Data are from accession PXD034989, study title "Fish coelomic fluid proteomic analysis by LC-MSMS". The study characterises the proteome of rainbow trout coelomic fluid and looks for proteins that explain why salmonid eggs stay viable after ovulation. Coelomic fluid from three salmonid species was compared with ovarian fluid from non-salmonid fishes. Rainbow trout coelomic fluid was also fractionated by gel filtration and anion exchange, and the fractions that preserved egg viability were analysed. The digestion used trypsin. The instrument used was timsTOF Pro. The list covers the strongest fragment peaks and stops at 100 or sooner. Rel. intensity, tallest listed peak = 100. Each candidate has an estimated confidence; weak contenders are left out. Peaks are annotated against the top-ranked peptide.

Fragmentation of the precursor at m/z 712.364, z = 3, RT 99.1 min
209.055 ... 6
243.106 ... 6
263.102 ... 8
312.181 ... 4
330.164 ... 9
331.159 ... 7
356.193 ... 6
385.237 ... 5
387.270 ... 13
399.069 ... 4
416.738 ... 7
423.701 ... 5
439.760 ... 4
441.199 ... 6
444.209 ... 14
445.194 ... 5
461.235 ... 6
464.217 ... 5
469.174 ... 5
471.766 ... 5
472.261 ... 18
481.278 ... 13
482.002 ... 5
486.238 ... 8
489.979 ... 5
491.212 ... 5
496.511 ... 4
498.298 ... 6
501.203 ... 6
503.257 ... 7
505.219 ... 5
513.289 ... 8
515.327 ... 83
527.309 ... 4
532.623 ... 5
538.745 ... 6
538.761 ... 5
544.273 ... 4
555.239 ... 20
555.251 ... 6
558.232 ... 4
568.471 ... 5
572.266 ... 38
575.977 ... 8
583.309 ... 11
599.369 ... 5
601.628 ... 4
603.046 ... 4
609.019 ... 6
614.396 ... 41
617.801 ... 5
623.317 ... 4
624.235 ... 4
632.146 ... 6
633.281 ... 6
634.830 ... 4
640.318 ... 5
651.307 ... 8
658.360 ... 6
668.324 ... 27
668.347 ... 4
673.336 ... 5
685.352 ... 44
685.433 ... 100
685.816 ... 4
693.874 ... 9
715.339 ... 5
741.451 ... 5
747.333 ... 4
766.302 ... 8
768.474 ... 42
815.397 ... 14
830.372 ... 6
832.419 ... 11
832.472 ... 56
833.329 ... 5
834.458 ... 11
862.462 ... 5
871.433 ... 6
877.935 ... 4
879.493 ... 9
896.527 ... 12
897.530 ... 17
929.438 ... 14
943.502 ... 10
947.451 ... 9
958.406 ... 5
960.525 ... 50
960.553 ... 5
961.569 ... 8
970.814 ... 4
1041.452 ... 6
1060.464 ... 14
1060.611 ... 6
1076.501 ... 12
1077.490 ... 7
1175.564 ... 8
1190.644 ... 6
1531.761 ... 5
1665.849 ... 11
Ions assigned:
y3 +LVR: 387.270
y4 +Q: 515.327
y5 +V: 614.396
y6 +A: 685.433
y7 +M[+15.9949]: 832.472
y7++: 416.738
y8 +Q: 960.525
b3 +TDI: 330.164
b4 +N: 444.209
b5 +Q: 572.266
b6 +L: 685.352
b7 +F: 832.419
b8 +D: 947.451
b9 +E: 1076.501
b10 +V: 1175.564
y4-NH3: 498.298
y7-CH4SO: 768.474
y8-CH4SO: 896.527
y8-NH3: 943.502
y8-NH3++: 472.261
b5-NH3: 555.239
b6-NH3: 668.324
b7-NH3: 815.397
b8-H2O: 929.438
a5: 544.273
internal NQ: 243.106
internal FD: 263.102
internal INQ: 356.193
internal FDEV: 491.212
internal NQLF: 503.257
Putative IDs:
1) TDINQLFDEVQM[+15.9949]AVQLVR (high, 99%)
Mods: oxidation on M12 | Molecular formula: C92H151N25O31S | Explained intensity: 62% | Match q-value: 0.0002 | Residues the ladder does not order: T1-I3, L16-R18